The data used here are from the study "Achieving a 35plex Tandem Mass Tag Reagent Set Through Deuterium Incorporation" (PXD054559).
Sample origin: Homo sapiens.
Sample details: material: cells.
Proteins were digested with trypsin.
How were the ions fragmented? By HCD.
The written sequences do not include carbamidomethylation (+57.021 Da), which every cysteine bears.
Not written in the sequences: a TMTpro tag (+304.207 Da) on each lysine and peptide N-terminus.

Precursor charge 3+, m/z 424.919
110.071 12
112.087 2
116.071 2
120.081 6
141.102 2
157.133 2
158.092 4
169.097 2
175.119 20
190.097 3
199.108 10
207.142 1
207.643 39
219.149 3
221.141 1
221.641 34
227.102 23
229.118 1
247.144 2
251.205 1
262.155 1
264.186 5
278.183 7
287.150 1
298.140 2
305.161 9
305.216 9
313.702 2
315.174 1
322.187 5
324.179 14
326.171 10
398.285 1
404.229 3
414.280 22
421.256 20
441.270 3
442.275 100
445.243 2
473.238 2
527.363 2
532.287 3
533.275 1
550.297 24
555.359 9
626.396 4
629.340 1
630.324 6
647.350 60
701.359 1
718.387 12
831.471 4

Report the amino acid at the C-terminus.
Arginine, i.e. R.

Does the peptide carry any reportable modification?
No, there is none to report.

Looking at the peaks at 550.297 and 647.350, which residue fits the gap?
The separation is 97.053, consistent with proline (P) at residue mass 97.053.

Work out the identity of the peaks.
110.071 [imm H] | 112.087 [imm R-NH3] | 120.081 [imm F] | 141.102 [int. AP-CO] | 158.092 [y1-NH3] | 169.097 [int. AP] | 175.119 [y1] | 199.108 [int. PE-CO] | 219.149 [int. VF-CO] | 221.641 [b1²⁺] | 227.102 [int. PE] | 229.118 [int. EV] | 247.144 [int. VF] | 278.183 [b2²⁺] | 298.140 [int. APE] | 305.161 [y2-NH3] | 305.216 [intact tag] | 313.702 [b3²⁺] | 315.174 [y5-H2O²⁺] | 322.187 [y2] | 324.179 [y5²⁺] | 326.171 [int. PEV] | 404.229 [y3-NH3] | 414.280 [a1] | 421.256 [y3] | 442.275 [b1] | 473.238 [int. PEVF] | 527.363 [a2] | 532.287 [y4-H2O] | 533.275 [y4-NH3] | 550.297 [y4] | 555.359 [b2] | 626.396 [b3] | 629.340 [y5-H2O] | 630.324 [y5-NH3] | 647.350 [y5] | 701.359 [y6-NH3] | 718.387 [y6] | 831.471 [y7]

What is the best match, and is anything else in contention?
HLAPEVFR
Estimated confidence: 99%
Alternative assignments: nothing close

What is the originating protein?
Actin-binding LIM protein 1 (ABLIM1, O14639), residues 743 to 750.